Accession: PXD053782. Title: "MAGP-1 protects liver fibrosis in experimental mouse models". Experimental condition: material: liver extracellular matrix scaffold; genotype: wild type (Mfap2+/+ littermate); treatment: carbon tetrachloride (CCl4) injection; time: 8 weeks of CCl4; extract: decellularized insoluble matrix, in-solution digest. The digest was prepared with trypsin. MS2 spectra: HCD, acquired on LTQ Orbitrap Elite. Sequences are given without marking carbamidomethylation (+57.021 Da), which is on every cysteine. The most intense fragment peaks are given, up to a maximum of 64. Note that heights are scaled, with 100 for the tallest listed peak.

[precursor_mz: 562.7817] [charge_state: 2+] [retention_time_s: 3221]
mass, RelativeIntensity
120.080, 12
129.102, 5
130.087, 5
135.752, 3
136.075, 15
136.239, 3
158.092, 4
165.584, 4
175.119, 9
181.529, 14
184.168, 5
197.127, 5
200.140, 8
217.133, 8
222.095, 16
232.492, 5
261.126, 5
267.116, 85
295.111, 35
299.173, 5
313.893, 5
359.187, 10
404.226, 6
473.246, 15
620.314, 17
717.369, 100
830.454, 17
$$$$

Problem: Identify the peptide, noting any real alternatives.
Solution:
  MYLPFGSGPR [0.99]

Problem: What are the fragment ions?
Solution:
mz,ion
175.119,y1
473.246,y5
620.314,y6
717.369,y7
359.187,y7^2
830.454,y8
295.111,b2
158.092,y1-17
267.116,a2
120.080,immonium F
136.075,immonium Y

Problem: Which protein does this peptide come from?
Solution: Cytochrome P450 3A13 (Cyp3a13, Q64464), residues 431 to 440.